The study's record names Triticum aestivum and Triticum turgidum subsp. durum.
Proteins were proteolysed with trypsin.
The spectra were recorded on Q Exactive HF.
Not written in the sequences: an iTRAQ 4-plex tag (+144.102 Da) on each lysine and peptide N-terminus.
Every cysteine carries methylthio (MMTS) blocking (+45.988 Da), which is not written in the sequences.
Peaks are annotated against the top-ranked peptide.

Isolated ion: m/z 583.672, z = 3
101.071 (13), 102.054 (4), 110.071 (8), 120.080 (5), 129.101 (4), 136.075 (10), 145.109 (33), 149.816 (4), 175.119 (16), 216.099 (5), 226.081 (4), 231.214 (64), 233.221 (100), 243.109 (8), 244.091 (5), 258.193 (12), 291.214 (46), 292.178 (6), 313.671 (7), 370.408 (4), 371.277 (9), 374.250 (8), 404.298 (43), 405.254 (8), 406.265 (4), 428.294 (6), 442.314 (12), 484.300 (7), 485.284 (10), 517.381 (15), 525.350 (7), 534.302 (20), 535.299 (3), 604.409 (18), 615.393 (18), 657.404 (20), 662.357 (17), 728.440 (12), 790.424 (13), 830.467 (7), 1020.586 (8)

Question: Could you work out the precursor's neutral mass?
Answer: Computed: 1747.994 Da. Method: (m/z − 1.00728) × 3.

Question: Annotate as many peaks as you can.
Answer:
291.214	y1 +K
404.298	y2 +L
517.381	y3 +I
604.409	y4 +S
258.193	b1 +I
371.277	b2 +I
442.314	b3 +A
657.404	b6 +TGG
728.440	b7 +A
830.467	y6-NH3
525.350	b4-H2O
216.099	internal-TGG
102.054	E immonium
145.109	cleaved tag

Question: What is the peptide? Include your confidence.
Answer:
1. IIATGGASSNESILK (very high, 99%)

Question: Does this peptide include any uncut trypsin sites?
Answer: It has none.

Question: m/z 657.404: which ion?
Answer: The signal at m/z 657.404 corresponds to b6, namely the first 6 residues (IIATGG), charge 1+.

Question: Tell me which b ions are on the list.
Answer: b1, b2, b3, b6 and b7.